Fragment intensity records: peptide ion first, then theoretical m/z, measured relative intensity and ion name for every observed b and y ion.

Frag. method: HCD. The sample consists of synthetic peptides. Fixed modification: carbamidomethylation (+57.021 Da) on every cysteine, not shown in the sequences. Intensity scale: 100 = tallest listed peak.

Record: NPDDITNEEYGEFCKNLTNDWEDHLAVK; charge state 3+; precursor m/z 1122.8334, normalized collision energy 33
[147.113,28.8] y1|[212.103,39.8] b2|[246.181,3.8] y2
[327.130,15.6] b3|[442.157,100.0] b4|[555.241,35.1] b5
[656.289,12.7] b6|[899.374,7.1] b8|[1028.417,11.1] b9
[1191.480,3.5] b10

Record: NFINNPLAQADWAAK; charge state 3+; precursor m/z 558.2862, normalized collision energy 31
[145.097,1.3] y3 2+|[147.113,32.7] y1|[159.094,9.2] imm(W)
[218.150,19.8] y2|[262.119,32.8] b2|[289.187,21.0] y3
[295.650,0.4] y5 2+|[375.203,32.3] b3|[395.198,2.9] y7 2+
[430.717,2.4] y8 2+|[475.266,38.2] y4|[489.246,16.7] b4
[535.785,10.2] y10 2+|[590.293,17.4] y5|[592.807,0.2] y11 2+
[603.289,100.0] b5|[661.330,42.6] y6|[700.341,23.1] b6
[706.370,2.4] y13 2+|[789.389,32.9] y7|[860.426,92.7] y8
[973.510,2.8] y9|[1012.521,0.2] b9|[1070.563,13.3] y10
[1184.606,0.6] y11|[1198.585,0.3] b11

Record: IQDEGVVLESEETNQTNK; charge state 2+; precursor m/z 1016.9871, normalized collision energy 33
[242.150,54.9] b2|[261.156,14.8] y2|[357.177,52.1] b3
[362.203,17.0] y3|[486.219,13.6] b4|[604.305,31.4] y5
[642.309,16.2] b6|[705.353,32.1] y6|[741.378,12.3] b7
[834.395,23.1] y7|[1050.470,61.3] y9|[1179.512,58.4] y10
[1292.596,100.0] y11|[1391.665,80.0] y12|[1547.755,21.1] y14
[1791.824,16.6] y16

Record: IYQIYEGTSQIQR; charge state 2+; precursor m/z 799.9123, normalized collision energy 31
[175.119,12.6] y1|[277.155,37.9] b2|[303.178,13.6] y2
[405.213,80.0] b3|[416.262,6.4] y3|[459.736,0.5] y8 2+
[518.297,7.6] b4|[541.267,0.2] y9 2+|[544.320,5.7] y4
[631.352,10.1] y5|[681.361,1.5] b5|[732.400,8.8] y6
[789.421,61.9] y7|[810.403,1.5] b6|[867.425,0.6] b7
[918.464,47.0] y8|[1055.504,0.2] b9|[1081.527,100.0] y9
[1183.563,0.3] b10|[1194.611,45.4] y10|[1322.670,10.6] y11
[1424.706,0.2] b12|[1485.733,0.6] y12

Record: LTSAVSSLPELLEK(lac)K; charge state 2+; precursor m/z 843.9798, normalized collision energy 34
[147.113,57.3] y1|[215.139,60.6] b2|[347.229,57.0] y2
[373.208,26.2] b4|[472.277,14.0] b5|[476.271,28.2] y3
[589.356,19.9] y4|[702.440,32.6] y5|[928.535,100.0] y7
[1041.619,18.9] y8|[1128.651,23.5] y9|[1215.683,56.2] y10
[1314.751,19.4] y11

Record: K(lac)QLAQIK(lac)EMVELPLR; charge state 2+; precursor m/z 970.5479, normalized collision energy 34
[175.119,16.4] y1|[288.203,1.5] y2|[329.182,100.0] b2
[385.256,50.9] y3|[442.266,61.7] b3|[498.340,40.5] y4
[513.303,20.2] b4|[593.829,0.5] y9 2+|[627.382,22.3] y5
[641.362,10.1] b5|[726.451,18.5] y6|[754.446,6.1] b6
[857.491,29.7] y7|[883.492,0.7] b14 2+|[954.562,1.9] b7
[986.534,41.7] y8|[1083.604,1.4] b8|[1186.650,83.1] y9
[1214.645,1.2] b9|[1299.734,58.3] y10|[1313.713,1.0] b10
[1427.793,49.3] y11|[1498.830,57.5] y12|[1611.914,44.7] y13
[1739.972,2.6] y14

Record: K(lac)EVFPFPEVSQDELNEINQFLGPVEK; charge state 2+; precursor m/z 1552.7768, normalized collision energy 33
[276.155,10.9] y2|[330.166,56.1] b2|[429.234,100.0] b3
[472.277,27.5] y4|[529.298,56.8] y5|[642.382,18.9] y6
[789.451,21.9] y7|[820.424,12.9] b6|[1031.552,41.7] y9
[1144.636,13.4] y10

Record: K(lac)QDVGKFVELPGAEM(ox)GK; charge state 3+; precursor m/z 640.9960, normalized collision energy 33
[147.113,39.1] y1|[204.134,3.3] y2|[276.128,1.6] y5 2+
[329.182,5.6] b2|[351.170,10.2] y3|[353.165,42.1] y7 2+
[364.701,9.7] b6 2+|[409.707,2.2] y8 2+|[438.235,6.5] b7 2+
[480.212,2.8] y4|[487.769,2.2] b8 2+|[551.249,3.9] y5
[600.299,1.9] b5|[608.271,20.1] y6|[705.324,100.0] y7
[728.394,28.5] b6|[818.408,9.7] y8|[875.462,35.0] b7
[947.450,7.4] y9|[974.531,11.5] b8|[1103.573,30.8] b9
[1216.657,5.8] b10

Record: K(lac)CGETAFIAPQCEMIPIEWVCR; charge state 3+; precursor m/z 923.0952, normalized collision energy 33
[175.119,100.0] y1|[418.175,17.8] b3|[859.397,30.9] y13 2+

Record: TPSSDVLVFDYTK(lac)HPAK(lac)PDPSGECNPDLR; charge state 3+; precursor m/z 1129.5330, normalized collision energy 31
[175.119,12.2] y1|[199.108,57.6] b2|[202.119,0.9] y3 2+
[286.140,19.0] b3|[288.203,100.0] y2|[373.172,14.7] b4
[403.230,1.1] y3|[488.199,64.3] b5|[500.283,10.7] y4
[572.756,0.6] y10 2+|[587.267,64.2] b6|[614.326,5.5] y5
[678.796,0.2] y12 2+|[700.351,54.9] b7|[774.356,4.7] y6
[799.420,46.8] b8|[831.904,6.8] b14 2+|[880.430,4.6] b15 2+
[903.399,1.4] y7|[915.949,4.1] b16 2+|[946.488,7.3] b9
[1016.007,12.7] b17 2+|[1047.452,0.3] y9|[1061.515,8.1] b10
[1082.010,0.1] y18 2+|[1122.047,13.8] b19 2+|[1214.089,0.8] b21 2+
[1221.056,0.3] y20 2+|[1224.578,1.3] b11|[1294.590,0.4] y21 2+
[1325.626,0.9] b12|[1344.124,2.0] y22 2+|[1525.742,2.4] b13
[1556.701,0.3] y13|[1606.740,0.5] b28 2+|[1643.272,0.2] y28 2+
[1662.801,7.7] b14|[1724.791,0.2] y15|[1830.891,0.3] b16

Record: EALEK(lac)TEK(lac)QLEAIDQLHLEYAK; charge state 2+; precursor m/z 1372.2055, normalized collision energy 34
[147.113,18.2] y1|[201.087,88.2] b2|[218.150,40.4] y2
[314.171,51.6] b3|[381.213,61.3] y3|[443.214,17.5] b4
[510.256,51.5] y4|[623.340,49.5] y5|[643.330,20.1] b5
[744.377,23.7] b6|[760.399,100.0] y6|[873.483,31.0] y7
[1001.541,34.8] y8|[1073.536,15.2] b8|[1116.568,54.3] y9
[1117.581,41.5] b18 2+|[1201.595,13.4] b9|[1229.652,32.7] y10
[1300.690,43.8] y11|[1314.679,13.8] b10|[1429.732,20.6] y12
[1542.816,30.2] y13|[1670.875,18.3] y14|[1870.991,16.3] y15

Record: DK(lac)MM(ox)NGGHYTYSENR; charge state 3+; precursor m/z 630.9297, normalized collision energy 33
[175.119,25.2] y1|[253.122,2.2] y4 2+|[289.162,43.2] y2
[316.150,72.6] b2|[418.204,8.0] y3|[447.191,10.6] b3
[480.189,2.4] b8 2+|[505.237,37.7] y4|[535.239,21.9] y8 2+
[563.749,6.0] y9 2+|[592.260,20.3] y10 2+|[594.226,1.9] b4
[612.245,4.3] b10 2+|[649.281,42.2] y11 2+|[668.300,50.6] y5
[722.799,23.9] y12 2+|[769.348,99.1] y6|[788.319,62.8] y13 2+
[888.377,1.8] y14 2+|[932.411,100.0] y7|[959.371,2.4] b8
[1069.470,18.8] y8|[1126.491,12.5] y9|[1183.513,20.6] y10
[1297.556,21.5] y11